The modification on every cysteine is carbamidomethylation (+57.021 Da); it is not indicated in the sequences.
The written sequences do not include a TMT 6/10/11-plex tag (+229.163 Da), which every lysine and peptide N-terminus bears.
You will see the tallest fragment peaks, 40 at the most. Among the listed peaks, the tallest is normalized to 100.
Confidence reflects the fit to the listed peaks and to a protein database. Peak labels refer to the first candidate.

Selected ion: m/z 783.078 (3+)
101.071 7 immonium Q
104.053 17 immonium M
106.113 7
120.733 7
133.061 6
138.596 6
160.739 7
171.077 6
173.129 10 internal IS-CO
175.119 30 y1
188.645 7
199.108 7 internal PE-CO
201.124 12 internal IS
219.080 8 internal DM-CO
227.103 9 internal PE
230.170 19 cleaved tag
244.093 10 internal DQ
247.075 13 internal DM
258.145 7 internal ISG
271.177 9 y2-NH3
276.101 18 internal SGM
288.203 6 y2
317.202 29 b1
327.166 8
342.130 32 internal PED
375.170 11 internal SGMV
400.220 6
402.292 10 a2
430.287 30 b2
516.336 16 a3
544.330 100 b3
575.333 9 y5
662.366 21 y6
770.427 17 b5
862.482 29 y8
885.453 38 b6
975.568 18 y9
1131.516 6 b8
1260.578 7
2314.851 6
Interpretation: SLNPEDMDQLISISGMVIR (99%)
Theoretical neutral mass: 2346.2126 Da
Bonds covered: 12 of 18
Measured neutral mass: 2346.212 Da

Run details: The sample originates from Drosophila melanogaster. Sample details: material: whole embryos; time: 3-5 h after egg laying (post-MZT); extract: iPOND streptavidin pull-down of EdU-labelled nascent chromatin; multiplexed conditions: EdU pulse and thymidine chase replicates. The protein sample was treated with trypsin for digestion. Tandem mass spectra were obtained by HCD.